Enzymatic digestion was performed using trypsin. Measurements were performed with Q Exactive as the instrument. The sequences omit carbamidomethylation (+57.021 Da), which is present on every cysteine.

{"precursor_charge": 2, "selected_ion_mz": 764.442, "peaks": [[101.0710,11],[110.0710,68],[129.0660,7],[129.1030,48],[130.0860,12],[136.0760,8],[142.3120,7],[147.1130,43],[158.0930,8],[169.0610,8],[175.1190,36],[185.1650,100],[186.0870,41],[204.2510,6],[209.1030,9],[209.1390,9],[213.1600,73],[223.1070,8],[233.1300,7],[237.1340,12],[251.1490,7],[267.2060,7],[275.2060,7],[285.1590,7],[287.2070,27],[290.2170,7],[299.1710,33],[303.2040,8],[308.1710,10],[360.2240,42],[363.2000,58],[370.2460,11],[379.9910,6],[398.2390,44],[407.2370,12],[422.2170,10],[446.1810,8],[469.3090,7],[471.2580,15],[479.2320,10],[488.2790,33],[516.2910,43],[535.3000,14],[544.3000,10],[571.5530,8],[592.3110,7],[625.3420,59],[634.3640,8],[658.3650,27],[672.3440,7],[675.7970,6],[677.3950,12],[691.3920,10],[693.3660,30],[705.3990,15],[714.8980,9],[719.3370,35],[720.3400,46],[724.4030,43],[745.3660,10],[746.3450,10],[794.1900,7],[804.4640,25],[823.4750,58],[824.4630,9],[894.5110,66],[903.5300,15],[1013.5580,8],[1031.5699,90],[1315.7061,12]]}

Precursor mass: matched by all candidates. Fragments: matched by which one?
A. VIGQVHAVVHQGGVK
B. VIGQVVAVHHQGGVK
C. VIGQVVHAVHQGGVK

The answer is A.

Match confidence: 99%
Fragment assignments: y1 (147.1130) | y3 (303.2040) | y4 (360.2240) | y5 (488.2790) | y6 (625.3420) | y7 (724.4030) | y8 (823.4750) | y9 (894.5110) | y10 (1031.5699) | y10(2+) (516.2910) | y13 (1315.7061) | y13(2+) (658.3650) | y14(2+) (714.8980) | b2 (213.1600) | b4 (398.2390) | b6 (634.3640) | b7 (705.3990) | b8 (804.4640) | b9 (903.5300) | b14(2+) (691.3920) | y1-18 (129.1030) | y1-17 (130.0860) | y5-17 (471.2580) | a2 (185.1650) | a4 (370.2460) | internal GQ-28 (158.0930) | internal GQ (186.0870) | internal HA (209.1030) | internal VH-28 (209.1390) | internal VH (237.1340) | internal IGQ (299.1710) | internal VHA (308.1710) | internal VHAV (407.2370) | imm. Q (101.0710) | imm. H (110.0710)